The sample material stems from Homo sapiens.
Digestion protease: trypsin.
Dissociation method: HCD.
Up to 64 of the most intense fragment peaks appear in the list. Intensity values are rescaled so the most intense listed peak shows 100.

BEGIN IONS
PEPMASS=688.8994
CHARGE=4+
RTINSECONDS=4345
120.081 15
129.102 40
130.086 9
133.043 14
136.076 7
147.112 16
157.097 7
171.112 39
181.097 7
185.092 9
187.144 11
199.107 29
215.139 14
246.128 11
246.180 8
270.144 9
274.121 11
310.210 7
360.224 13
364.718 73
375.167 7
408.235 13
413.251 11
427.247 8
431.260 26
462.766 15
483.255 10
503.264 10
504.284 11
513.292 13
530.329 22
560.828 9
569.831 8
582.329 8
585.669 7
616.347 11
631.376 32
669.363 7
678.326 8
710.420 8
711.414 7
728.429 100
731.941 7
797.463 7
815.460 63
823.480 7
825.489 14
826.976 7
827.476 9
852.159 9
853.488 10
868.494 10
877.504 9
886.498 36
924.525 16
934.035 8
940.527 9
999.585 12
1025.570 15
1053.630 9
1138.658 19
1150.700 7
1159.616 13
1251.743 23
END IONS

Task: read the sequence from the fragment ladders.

Since the precursor at m/z 688.8994 has charge 4+, its neutral mass is 2751.568 Da.

We read the y series from the C-terminus, starting from water plus a proton (19.018):
y1 147.112: +128.094 = K
y2 246.180: +99.068 = V
y3 360.224: +114.044 = N
y4 431.260: +71.036 = A
y5 530.329: +99.069 = V
y6 631.376: +101.047 = T
y7 728.429: +97.053 = P
y8 815.460: +87.031 = S
y9 886.498: +71.038 = A
y10 999.585: +113.087 = L/I
y11 1159.616: +160.031 = C(+57.02)
The gap from the last y ion to the whole peptide (MH+) is 1592.96, which corresponds to a gap of unknown composition

From the N-terminus, the b series, with one proton (1.007) as its origin:
b2 199.107: +198.100 = a gap that may be P + T (this step gives no order)
b3 270.144: +71.037 = A
b? 853.488: +583.344 = a gap of unknown composition
b? 924.525: +71.037 = A
b? 1025.570: +101.045 = T
b? 1138.658: +113.088 = L/I
b? 1251.743: +113.085 = L/I

b 1251.743 plus y 1159.616 differs from the neutral mass plus two protons by 342.22 = a gap of unknown composition

What the steps support is [gap 198.100]A[gap 583.344]ATLL[gap 342.22]C(+57.02)LASPTVANVK; they leave the rest open. Mass does not tell L from I, so L stands for either.

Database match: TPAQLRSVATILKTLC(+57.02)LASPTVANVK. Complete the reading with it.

- TP: calculated 198.100, observed 198.100
- QLRSV: calculated 583.344, observed 583.344
- KTL: calculated 342.227, observed 342.22
The peptide's calculated mass is 2751.568 Da.

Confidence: firm, 99%
Annotation: 147.112 = y1, 246.180 = y2, 360.224 = y3, 431.260 = y4, 530.329 = y5, 631.376 = y6, 728.429 = y7, 364.718 = y7 2+, 815.460 = y8, 408.235 = y8 2+, 886.498 = y9, 999.585 = y10, 1159.616 = y11, 852.159 = y24 3+, 199.107 = b2, 270.144 = b3, 853.488 = b8, 427.247 = b8 2+, 924.525 = b9, 462.766 = b9 2+, 1025.570 = b10, 513.292 = b10 2+, 1138.658 = b11, 569.831 = b11 2+, 1251.743 = b12, 877.504 = b16 2+, 934.035 = b17 2+, 129.102 = y1-H2O, 130.086 = y1-NH3, 413.251 = y4-H2O, 710.420 = y7-H2O, 868.494 = y9-H2O, 181.097 = b2-H2O, 504.284 = b10-H2O 2+, 560.828 = b11-H2O 2+, 731.941 = b14-H2O 2+, 171.112 = a2, 825.489 = a8, 157.097 = internal-SP-CO, 185.092 = internal-SP, 187.144 = internal-TI-CO, 215.139 = internal-TI, 246.128 = internal-LC(+57.02)-CO, 274.121 = internal-LC(+57.02), 375.167 = internal-TLC(+57.02), 483.255 = internal-PTVAN, 503.264 = internal-KTLC(+57.02), 133.043 = Imm-C(cam)